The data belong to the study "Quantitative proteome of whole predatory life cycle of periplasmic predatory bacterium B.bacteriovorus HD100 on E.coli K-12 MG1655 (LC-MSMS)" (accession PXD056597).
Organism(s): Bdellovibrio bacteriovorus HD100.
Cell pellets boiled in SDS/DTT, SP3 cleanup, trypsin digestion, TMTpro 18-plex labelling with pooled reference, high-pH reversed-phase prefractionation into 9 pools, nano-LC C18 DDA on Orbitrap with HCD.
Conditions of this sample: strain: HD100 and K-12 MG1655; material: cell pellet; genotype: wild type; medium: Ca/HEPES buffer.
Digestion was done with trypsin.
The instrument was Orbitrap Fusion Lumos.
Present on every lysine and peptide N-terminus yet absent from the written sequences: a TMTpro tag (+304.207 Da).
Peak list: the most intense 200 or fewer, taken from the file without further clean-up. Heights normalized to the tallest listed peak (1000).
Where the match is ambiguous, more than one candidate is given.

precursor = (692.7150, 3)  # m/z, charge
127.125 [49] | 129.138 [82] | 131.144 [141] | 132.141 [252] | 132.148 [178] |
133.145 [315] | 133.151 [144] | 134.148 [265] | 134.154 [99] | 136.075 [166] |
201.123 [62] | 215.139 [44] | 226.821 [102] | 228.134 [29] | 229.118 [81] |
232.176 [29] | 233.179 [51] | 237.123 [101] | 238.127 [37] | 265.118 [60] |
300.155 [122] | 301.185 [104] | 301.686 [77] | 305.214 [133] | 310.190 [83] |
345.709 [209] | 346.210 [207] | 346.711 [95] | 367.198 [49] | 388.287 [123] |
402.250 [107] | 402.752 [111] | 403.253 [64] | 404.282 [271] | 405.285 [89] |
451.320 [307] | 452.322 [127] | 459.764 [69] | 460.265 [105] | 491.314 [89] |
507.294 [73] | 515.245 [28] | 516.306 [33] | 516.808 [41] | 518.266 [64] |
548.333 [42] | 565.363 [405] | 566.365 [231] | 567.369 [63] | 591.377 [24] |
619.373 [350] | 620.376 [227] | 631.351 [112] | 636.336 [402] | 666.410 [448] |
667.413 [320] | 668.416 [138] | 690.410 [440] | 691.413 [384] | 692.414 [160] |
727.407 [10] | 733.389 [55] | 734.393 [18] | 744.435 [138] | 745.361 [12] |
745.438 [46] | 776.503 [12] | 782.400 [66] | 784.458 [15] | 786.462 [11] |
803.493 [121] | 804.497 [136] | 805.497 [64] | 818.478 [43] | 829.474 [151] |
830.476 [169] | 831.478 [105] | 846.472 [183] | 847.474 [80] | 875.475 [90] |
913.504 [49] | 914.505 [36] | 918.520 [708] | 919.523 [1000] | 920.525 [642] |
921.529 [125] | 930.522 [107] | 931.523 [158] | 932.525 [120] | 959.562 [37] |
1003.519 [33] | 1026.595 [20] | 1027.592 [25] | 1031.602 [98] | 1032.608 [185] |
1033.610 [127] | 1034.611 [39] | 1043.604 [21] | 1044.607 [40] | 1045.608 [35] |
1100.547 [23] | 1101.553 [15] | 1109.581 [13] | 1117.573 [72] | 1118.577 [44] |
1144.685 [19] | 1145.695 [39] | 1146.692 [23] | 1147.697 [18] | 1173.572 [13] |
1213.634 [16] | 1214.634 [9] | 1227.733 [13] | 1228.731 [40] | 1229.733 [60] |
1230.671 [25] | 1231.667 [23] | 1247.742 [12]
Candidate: MAEPILNQMLLQNTR
ID confidence: strong
PTMs: only the fixed ones
Calculated mass: 2075.1192 Da
Error: +1.9 ppm
Bonds covered: 10 of 14
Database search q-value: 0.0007
Order not shown by the fragments: M1-A2, Q12-R15
Labelled peaks: 127.125: reporter ion; 129.138: reporter ion; 131.144: reporter ion; 132.141: reporter ion; 132.148: reporter ion; 133.145: reporter ion; 133.151: reporter ion; 134.148: reporter ion; 134.154: reporter ion; 305.214: whole tag; 507.294: b2; 518.266: y4; 631.351: y5; 636.336: b3; 727.407: y6-NH3; 733.389: b4; 734.393: b4 iso1; 744.435: y6; 745.438: y6 iso1; 818.478: a5; 846.472: b5; 847.474: b5 iso1; 875.475: y7; 959.562: b6; 1003.519: y8; 1100.547: y9-NH3; 1101.553: y9-NH3 iso1; 1117.573: y9; 1118.577: y9 iso1; 1213.634: y10-NH3; 1214.634: y10-NH3 iso1; 1230.671: y10; 1231.667: y10 iso1
Probably co-isolated: VSQALDILTYTNK (3+), giving 451.320: y1; 491.314: b2; 565.363: y2; 619.373: b3; 666.410: y3; 690.410: b4; 803.493: b5; 829.474: y4; 918.520: b6; 930.522: y5; 1031.602: b7; 1043.604: y6; 1144.685: b8